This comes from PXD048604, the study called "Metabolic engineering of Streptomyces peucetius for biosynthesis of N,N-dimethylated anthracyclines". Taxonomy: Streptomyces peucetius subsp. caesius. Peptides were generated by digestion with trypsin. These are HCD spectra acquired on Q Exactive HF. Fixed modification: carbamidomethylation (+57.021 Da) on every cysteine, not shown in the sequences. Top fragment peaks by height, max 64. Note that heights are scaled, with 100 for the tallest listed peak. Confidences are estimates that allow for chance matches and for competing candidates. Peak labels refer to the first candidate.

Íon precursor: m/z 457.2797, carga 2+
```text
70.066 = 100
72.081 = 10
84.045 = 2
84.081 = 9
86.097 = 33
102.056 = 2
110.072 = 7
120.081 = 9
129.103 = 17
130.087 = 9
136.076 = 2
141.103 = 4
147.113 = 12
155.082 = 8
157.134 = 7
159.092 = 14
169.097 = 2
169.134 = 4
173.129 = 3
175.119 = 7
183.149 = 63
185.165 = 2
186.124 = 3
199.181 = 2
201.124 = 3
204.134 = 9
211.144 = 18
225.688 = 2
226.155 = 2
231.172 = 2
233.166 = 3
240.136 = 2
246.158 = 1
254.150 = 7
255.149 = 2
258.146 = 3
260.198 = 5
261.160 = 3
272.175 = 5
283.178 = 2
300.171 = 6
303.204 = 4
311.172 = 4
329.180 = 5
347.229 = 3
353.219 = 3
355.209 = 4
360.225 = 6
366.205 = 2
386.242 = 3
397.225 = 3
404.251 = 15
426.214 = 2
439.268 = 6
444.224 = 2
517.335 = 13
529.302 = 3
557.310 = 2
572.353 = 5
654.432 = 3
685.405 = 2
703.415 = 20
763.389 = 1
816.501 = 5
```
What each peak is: y1 = 147.113, y2 = 260.198, y3 = 347.229, y4 = 404.251, y5 = 517.335, y6 = 703.415, y7 = 816.501, b2 = 211.144, b3 = 397.225, y1-H2O = 129.103, y1-NH3 = 130.087, y4-H2O = 386.242, y6-H2O = 685.405, a2 = 183.149, SI-CO internal = 173.129, SI internal = 201.124, LGS-H2O internal = 240.136, LGS internal = 258.146, LW-CO internal = 272.175, LW internal = 300.171, WLGS internal = 444.224, imm. P = 70.066, imm. K-NH3 = 84.081, imm. L/I = 86.097, imm. W = 159.092
Plausible peptides: {"PLWLGSIK": "50%", "PLWLGSLK": "50%"}
These differ only by I and L, which have the same mass.